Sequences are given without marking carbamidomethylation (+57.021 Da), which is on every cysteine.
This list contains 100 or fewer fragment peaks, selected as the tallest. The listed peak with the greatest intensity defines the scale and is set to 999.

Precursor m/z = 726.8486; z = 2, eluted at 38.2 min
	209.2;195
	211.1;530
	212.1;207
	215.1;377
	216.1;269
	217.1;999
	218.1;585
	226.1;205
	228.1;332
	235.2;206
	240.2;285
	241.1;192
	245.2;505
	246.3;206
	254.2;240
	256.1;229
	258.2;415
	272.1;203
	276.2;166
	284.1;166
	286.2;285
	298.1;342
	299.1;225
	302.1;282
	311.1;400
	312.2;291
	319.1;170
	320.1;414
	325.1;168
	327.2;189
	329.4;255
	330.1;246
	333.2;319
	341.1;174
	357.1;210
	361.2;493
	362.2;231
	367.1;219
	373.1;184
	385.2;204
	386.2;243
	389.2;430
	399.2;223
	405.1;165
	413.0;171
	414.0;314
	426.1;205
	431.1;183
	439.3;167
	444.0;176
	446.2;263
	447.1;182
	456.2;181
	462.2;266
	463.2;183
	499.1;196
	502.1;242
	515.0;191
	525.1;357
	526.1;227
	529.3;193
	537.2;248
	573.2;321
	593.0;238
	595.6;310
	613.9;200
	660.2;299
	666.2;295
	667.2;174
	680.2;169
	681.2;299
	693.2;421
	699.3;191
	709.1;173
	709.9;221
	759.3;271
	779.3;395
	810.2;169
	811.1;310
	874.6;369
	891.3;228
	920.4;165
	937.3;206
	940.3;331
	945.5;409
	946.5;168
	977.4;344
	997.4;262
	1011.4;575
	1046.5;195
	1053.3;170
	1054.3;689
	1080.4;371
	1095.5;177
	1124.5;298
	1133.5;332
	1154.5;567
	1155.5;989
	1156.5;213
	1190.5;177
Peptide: DGM[+15.9949]STADVSAILEK (high, 90%)
Elemental formula: C59H101N15O25S; Theoretical neutral mass: 1451.6814 Da; Precursor mass error: +0.9 ppm; Matched intensity: 11%; Bonds covered: 6 of 13; Source protein: Uncharacterized protein YqzC (yqzC, O32023); Residues: 96-109; Protein's organism: Bacillus subtilis; Residues whose order the peaks leave open: D1-M3, S4-T5, D7-S9, A10-I11, E13-K14
Fragment ions:
| m/z | ion |
|---|---|
| 389.2 | y3 |
| 320.1 | b3 |
| 945.5 | y9 |
| 874.6 | y8 |
| 1133.5 | y11 |
| 573.2 | y5 |
| 302.1 | b3-18 |
| 1046.5 | y10 or b11-18 |
| 946.5 | y9 13C |
| 276.2 | y2 |

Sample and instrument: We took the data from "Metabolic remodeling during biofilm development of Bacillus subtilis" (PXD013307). Sampled organism(s): Bacillus subtilis subsp. subtilis NCIB 3610 = ATCC 6051 = DSM 10. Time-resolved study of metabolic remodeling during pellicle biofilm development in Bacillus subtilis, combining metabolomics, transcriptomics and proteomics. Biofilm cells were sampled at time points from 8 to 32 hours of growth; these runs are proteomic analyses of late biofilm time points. Recorded for this sample: strain: NCIB 3610; material: pellicle biofilm cells; time: 28 h. Protease used: trypsin. Spectra were acquired by HCD fragmentation. Expect fragment mass errors of up to 0.5 m/z.